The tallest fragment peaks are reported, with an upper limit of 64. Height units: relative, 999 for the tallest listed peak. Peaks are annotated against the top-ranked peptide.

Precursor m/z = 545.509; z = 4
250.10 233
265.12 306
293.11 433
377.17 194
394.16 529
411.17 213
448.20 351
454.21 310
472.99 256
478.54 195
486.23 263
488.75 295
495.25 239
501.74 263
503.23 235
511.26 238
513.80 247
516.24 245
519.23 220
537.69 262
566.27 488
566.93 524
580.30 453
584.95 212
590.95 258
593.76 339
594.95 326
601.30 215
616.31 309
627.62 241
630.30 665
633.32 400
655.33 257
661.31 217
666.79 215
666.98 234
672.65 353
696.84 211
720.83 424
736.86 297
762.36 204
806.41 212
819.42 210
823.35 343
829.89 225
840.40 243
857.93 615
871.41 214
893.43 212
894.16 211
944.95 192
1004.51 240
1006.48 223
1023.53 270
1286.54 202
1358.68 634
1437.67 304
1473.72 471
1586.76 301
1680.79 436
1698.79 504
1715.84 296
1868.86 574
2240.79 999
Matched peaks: 633.32 y5; 762.36 y6; 580.30 y9^2; 1358.68 y12; 736.86 y13^2; 1586.76 y14; 893.43 y16^2; 672.65 y18^3; 293.11 b2; 394.16 b3; 1004.51 y8-18; 1868.86 y17-18; 1286.54 b12-18; 265.12 a2
Hits: {"YETAQNNGAAHFLEHMAFK": "99%"}
Modified residues: none
Elemental formula: C97H139N27O29S
Monoisotopic mass: 2177.9953 Da
Matched intensity: 25%
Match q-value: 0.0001

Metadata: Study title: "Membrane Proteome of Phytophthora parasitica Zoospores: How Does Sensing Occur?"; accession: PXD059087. The sample was prepared from Phytophthora nicotianae. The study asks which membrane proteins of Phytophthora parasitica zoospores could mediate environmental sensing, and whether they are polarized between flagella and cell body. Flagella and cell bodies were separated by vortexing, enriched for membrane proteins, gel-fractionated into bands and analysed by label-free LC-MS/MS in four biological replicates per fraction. Sample conditions: material: zoospore flagella membrane fraction; time: zoospore stage; medium: V8 liquid medium, then 2% water agar for 7 days, zoospores released in water; extract: membrane-enriched (Mem-PER), SDS-PAGE gel band in-gel tryptic digest. Proteolysis was carried out with trypsin. The mass spectrometer was timsTOF Pro.